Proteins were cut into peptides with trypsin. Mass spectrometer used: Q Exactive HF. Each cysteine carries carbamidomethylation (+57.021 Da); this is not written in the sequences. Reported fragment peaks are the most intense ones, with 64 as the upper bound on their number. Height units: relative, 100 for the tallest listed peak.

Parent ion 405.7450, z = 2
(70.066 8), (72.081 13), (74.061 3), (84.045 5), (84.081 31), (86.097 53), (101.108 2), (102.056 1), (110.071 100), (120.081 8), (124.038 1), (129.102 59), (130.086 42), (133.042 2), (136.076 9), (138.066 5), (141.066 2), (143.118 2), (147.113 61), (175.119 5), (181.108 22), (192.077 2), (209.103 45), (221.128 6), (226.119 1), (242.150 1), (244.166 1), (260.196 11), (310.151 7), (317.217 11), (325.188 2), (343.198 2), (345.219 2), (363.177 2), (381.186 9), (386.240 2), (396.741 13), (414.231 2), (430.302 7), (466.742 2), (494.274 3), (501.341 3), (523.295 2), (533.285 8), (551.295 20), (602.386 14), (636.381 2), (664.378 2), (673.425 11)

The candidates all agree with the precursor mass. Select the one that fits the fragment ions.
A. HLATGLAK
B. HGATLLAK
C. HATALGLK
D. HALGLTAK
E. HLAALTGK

(C)
Matched b and y ions by option: 3 for A, 3 for B, 13 for C, 5 for D and 3 for E.

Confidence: near certain, 99%
Peaks accounted for: H immonium at 110.071, y1 at 147.113, y1-H2O at 129.102, L/I immonium at 86.097, b2 at 209.103, y1-NH3 at 130.086, K-NH3 immonium at 84.081, a2 at 181.108, b6 at 551.295, y6 at 602.386, parent-H2O++ at 396.741, y7 at 673.425, y3 at 317.217, y2 at 260.196, b4 at 381.186, b6-H2O at 533.285, y4 at 430.302, b3 at 310.151, b5 at 494.274, y5 at 501.341, T immonium at 74.061, a6 at 523.295, a7 at 636.381, b7 at 664.378, K immonium at 101.108, internal TALG at 343.198, b4-H2O at 363.177, internal ALG at 242.150